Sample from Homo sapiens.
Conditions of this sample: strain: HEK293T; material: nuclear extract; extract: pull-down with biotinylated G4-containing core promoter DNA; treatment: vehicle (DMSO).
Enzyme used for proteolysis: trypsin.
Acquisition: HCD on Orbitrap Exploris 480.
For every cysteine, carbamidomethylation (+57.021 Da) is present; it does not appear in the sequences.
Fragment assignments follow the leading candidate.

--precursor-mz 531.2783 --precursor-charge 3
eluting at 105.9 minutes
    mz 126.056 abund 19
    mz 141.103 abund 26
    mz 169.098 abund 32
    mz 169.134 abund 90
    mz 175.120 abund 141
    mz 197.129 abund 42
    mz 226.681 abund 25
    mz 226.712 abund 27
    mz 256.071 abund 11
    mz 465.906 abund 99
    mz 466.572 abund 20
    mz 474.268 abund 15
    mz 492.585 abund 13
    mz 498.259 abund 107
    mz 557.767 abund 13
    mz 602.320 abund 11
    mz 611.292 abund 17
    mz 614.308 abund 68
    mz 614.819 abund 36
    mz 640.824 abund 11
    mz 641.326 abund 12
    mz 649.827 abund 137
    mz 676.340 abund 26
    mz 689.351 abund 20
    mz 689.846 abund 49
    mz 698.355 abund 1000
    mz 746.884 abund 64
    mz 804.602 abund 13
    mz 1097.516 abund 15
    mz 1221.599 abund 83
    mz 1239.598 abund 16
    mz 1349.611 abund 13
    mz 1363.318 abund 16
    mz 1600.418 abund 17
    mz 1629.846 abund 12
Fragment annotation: none made
Possible sequences: unidentified